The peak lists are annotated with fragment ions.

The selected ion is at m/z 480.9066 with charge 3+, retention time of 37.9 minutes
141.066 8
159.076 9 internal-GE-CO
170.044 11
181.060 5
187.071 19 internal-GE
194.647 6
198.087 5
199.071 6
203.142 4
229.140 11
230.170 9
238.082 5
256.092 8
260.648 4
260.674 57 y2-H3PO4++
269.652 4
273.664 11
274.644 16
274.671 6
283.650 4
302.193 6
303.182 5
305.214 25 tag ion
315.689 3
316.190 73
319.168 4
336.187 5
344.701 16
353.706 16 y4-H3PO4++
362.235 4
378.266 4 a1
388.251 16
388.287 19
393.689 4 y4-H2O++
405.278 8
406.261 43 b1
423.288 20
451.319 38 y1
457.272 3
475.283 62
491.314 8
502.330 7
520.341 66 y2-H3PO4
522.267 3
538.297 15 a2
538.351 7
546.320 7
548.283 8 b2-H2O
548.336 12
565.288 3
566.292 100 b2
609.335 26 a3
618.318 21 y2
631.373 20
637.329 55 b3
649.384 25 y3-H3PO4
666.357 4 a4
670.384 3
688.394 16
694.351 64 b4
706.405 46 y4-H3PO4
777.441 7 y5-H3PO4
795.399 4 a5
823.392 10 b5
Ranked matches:
  (tmtpro)-TC(cam)AGES(ph)K(tmtpro) 99%
Formula: C44[13C]14H100N11[15N]4O22PS; Calculated mass: 1439.6977 Da; Precursor mass error: +0.2 ppm; Share of listed intensity explained: 59%; Protein match: Supervillin (SVIL, O95425); Position in protein: 177-183; Organism: Homo sapiens; Neutral mass: 1439.698 Da; Residues whose order the peaks leave open: none

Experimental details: The sample comes from Homo sapiens. The proteins had been digested by trypsin. Mass spectrometer: Orbitrap Ascend. Fragmentation method: HCD.